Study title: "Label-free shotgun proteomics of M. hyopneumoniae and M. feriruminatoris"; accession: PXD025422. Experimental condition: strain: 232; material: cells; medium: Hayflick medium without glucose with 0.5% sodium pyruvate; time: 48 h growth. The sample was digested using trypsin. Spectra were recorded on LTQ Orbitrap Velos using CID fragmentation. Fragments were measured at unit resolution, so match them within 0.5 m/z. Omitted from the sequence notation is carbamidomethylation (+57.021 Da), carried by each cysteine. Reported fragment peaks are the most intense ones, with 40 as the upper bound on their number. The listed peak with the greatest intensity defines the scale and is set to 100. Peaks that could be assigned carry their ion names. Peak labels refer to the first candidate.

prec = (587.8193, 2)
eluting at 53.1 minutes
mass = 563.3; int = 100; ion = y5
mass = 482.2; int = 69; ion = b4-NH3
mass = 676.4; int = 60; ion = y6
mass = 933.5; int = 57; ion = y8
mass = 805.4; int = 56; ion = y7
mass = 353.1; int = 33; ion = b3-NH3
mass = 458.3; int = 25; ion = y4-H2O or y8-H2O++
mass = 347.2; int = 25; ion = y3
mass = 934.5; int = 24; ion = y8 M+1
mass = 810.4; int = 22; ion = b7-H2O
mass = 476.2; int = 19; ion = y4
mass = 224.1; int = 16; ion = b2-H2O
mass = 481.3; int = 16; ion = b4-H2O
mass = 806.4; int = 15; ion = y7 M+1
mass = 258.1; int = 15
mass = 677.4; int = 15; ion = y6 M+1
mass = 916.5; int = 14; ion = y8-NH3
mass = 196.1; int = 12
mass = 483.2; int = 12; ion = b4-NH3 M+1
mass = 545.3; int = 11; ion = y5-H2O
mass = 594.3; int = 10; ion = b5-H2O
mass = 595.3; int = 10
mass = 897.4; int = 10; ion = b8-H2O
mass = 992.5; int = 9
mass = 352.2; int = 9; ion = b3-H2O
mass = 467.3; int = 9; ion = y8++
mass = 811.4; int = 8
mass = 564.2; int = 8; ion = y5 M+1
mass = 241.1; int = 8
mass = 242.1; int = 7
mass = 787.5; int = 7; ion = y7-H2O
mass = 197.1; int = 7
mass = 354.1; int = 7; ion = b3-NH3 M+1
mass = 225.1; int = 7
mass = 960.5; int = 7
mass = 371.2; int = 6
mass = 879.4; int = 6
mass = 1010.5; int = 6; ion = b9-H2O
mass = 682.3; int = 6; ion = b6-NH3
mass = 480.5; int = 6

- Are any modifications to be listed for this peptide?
  The answer is no.

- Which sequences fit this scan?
  QLQEISESLK
Estimated confidence: secure, 99%
Close rivals: n/a

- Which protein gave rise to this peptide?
  Uncharacterized protein (mhp232, Q601H0, Mesomycoplasma hyopneumoniae), residues 102 to 111.

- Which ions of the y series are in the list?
  y3, y4, y5, y6, y7 and y8.